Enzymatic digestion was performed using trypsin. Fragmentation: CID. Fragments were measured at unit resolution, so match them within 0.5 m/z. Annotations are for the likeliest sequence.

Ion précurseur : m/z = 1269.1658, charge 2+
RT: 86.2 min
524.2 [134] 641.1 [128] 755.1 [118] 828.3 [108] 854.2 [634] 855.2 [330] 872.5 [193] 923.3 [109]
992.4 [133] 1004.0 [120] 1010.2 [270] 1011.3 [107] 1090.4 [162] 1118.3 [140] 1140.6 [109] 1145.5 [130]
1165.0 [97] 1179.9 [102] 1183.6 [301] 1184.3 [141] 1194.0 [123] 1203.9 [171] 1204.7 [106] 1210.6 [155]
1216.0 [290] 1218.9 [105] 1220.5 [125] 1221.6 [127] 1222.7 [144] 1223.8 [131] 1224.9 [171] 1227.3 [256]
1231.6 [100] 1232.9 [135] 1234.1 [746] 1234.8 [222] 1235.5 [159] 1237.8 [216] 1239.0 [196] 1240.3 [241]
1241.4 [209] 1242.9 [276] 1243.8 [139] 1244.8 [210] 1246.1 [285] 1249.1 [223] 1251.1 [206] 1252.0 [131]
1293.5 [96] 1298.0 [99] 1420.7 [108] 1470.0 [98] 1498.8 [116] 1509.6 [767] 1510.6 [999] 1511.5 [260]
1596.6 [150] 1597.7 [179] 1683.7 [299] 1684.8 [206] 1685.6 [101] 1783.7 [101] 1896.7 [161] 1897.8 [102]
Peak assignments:
m/z 524.2: b4-18
m/z 641.1: b5
m/z 755.1: b6
m/z 854.2: b7
m/z 855.2: b7 iso1
m/z 923.3: b8-18
m/z 1010.2: b9-18
m/z 1183.6: y22(2+)
m/z 1509.6: y14
m/z 1596.6: y15
m/z 1597.7: y15 iso1
m/z 1683.7: y16
m/z 1684.8: y16 iso1
m/z 1896.7: y18
m/z 1897.8: y18 iso1
Possible identities:
1. [+57.0215]-NPSWVNVSSPPLLNDELLTSLGK	40%
Precursor neutral mass: 2536.317 Da